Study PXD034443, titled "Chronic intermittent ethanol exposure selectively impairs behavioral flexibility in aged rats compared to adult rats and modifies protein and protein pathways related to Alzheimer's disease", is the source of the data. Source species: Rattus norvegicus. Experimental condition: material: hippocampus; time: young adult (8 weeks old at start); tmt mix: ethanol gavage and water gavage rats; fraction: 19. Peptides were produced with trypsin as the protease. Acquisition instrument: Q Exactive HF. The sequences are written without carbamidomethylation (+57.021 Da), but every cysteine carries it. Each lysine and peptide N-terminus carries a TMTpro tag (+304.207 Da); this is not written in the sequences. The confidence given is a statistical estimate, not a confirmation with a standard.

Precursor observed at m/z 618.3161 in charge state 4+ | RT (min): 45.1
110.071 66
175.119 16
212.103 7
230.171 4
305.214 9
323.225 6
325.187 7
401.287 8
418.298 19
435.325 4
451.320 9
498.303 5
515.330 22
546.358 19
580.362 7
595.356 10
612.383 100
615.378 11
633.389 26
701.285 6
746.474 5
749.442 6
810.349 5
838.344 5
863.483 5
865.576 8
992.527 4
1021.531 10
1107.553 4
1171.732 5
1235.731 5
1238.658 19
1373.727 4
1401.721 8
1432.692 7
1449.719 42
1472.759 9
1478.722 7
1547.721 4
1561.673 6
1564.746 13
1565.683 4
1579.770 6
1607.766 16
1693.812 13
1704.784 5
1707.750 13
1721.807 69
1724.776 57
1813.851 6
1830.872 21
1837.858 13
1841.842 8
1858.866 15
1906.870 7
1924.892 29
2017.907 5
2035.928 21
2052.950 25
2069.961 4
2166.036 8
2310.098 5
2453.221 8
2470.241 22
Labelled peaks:
y1+ +R	175.119
y3+ +LI	401.287
y4+ +N	515.330
y5+ +P	612.383
y6+ +H	749.442
y7+ +N	863.483
y8+ +E	992.527
y9+ +D	1107.553
y12+ +GER	1449.719
y13+ +D	1564.746
y14+ +C	1724.776
y15+ +I	1837.858
y16+ +S	1924.892
y17+ +Q	2052.950
b1+ +L	418.298
b2+ +Q	546.358
b3+ +S	633.389
b4+ +I	746.474
b6+ +CD	1021.531
b10+	1478.722
b11+ +E	1607.766
b12+ +N	1721.807
b13+ +H	1858.866
b15+ +PN	2069.961
y4-NH3+	498.303
y5-NH3+	595.356
y12-NH3+	1432.692
y13-NH3+	1547.721
y14-NH3+	1707.750
y16-H2O+	1906.870
y17-NH3+	2035.928
b3-H2O+	615.378
b12-NH3+	1704.784
b13-NH3+	1841.842
b16-NH3+	2166.036
a11+	1579.770
a12+	1693.812
a13+	1830.872
parent+	2470.241
internal PN	212.103
internal PNL	325.187
imm. H	110.071
intact tag	305.214
Suggested sequence: LQSICDGERDENHPNLIR (high, 99%)
Modifications: only the fixed ones
Intensity explained: 85%
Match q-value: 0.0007
From protein: Glycolipid transfer protein (GLTP, B0BNM9)
Residues: 108-125
Protein's organism: Rattus norvegicus